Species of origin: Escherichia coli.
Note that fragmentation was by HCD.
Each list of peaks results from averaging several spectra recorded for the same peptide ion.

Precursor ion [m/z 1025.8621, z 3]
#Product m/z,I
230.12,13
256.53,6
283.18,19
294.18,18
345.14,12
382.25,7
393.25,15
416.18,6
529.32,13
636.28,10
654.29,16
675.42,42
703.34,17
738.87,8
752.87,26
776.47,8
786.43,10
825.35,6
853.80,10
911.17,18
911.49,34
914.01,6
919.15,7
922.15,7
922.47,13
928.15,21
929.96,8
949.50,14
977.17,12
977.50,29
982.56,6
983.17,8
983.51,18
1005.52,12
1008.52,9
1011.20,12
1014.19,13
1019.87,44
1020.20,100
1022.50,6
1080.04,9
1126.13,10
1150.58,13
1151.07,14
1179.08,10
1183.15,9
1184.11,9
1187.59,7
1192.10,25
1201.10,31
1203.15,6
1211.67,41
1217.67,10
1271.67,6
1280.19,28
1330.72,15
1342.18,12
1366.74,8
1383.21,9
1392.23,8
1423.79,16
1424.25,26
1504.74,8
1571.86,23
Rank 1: TQDATHGNSLSHRVPGS(+14.02)IGQNQTPGKVFK (confidence 99%)
PTMs: methylation on S17 | Molecular formula: C131H211N43O43 | Calculated monoisotopic mass: 3074.5646 Da | Protein match: Large ribosomal subunit protein uL3 (rplC, P60438)
Ions assigned:
294.18,y(2)
393.25,y(3)
675.42,y(6)
776.47,y(7)
1571.86,y(15)
786.43,y(15)^2
914.01,y(17)^2
982.56,y(18)^2
1126.13,y(21)^2
1183.15,y(22)^2
1211.67,y(23)^2
1280.19,y(24)^2
1330.72,y(25)^2
911.17,y(26)^3
949.50,y(27)^3
230.12,b(2)
345.14,b(3)
416.18,b(4)
654.29,b(6)
825.35,b(8)
703.34,b(13)^2
1504.74,b(14)
752.87,b(14)^2
1150.58,b(22)^2
1201.10,b(23)^2
1342.18,b(26)^2
1203.15,y(23)-17^2
1271.67,y(24)-17^2
636.28,b(6)-18
1192.10,b(23)-18^2
1383.21,b(27)-17^2
1019.87,precursor-18^3
1020.20,precursor-17^3
283.18,internal PGK
382.25,internal PGKV
529.32,internal PGKVF
911.49,y(26)^3 iso1
1151.07,b(22)^2 iso1